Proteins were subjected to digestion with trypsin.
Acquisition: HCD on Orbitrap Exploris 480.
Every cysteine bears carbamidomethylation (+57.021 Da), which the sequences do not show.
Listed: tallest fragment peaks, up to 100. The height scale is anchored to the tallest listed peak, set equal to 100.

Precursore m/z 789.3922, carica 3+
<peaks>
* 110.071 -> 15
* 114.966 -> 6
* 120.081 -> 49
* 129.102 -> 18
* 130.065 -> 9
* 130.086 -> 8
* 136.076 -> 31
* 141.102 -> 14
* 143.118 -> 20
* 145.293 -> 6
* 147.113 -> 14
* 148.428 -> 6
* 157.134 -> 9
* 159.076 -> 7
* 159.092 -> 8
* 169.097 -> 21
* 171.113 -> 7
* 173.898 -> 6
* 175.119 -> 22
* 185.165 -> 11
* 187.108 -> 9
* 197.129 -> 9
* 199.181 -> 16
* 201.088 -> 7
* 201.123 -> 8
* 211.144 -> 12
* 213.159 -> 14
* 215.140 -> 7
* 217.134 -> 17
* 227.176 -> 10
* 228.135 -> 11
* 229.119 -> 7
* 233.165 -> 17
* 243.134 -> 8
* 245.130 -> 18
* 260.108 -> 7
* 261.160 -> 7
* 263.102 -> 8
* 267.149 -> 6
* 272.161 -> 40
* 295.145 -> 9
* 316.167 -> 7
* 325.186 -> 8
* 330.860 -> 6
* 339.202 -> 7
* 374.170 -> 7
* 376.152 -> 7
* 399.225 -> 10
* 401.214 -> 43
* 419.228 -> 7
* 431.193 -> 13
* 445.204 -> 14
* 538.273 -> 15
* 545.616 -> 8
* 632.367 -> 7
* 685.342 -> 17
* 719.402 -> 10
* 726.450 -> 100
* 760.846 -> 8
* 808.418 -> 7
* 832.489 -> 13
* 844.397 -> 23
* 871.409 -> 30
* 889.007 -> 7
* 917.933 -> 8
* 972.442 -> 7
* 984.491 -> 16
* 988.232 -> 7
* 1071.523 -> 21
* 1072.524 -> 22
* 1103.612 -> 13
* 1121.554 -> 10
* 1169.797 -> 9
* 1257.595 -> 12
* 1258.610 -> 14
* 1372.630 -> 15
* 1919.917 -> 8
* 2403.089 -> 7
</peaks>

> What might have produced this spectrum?
TGIIFFPAFDWSLGEFHPER, 99%

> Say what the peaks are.
  120.081 F immonium
  401.214 y(3)
  272.161 b(3)
  871.409 y(7)
  844.397 y(14)^2
  1072.524 y(9) iso1
  175.119 y(1)
  1071.523 y(9)
  685.342 y(5)
  984.491 y(8)
  1372.630 y(11)
  538.273 y(4)
  110.071 H immonium
  431.193 int PAFD
  1257.595 y(10)
  917.933 y(15)^2
  159.092 W immonium
  159.076 b(2)
  316.167 int FPA

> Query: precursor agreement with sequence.
Using the theoretical m/z of 789.3917, one obtains an error of +0.7 ppm.